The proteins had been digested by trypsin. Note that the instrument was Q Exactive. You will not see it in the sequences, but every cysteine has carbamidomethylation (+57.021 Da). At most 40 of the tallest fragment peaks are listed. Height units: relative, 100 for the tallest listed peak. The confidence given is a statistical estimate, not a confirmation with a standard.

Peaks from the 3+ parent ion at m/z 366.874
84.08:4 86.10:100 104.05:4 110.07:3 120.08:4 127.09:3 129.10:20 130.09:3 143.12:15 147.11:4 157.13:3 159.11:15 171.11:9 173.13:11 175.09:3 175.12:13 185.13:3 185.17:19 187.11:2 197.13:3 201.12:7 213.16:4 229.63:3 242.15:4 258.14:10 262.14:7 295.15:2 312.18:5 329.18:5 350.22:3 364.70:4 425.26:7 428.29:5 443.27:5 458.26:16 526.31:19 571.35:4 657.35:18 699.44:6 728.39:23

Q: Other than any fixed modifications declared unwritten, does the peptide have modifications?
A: No, none.

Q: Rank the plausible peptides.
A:
#1 LSGLAMTLHR: firm, 99%

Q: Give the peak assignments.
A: {"y1": 175.12, "y3": 425.26, "y4": 526.31, "y5": 657.35, "y5^2": 329.18, "y6": 728.39, "y6^2": 364.70, "b2": 201.12, "b3": 258.14, "y2-NH3": 295.15, "a2": 173.13, "int(GL-CO)": 143.12, "int(LA-CO)": 157.13, "int(GL)": 171.11, "int(LA)": 185.13, "int(GLA)": 242.15, "immonium L/I": 86.10, "immonium M": 104.05, "immonium H": 110.07}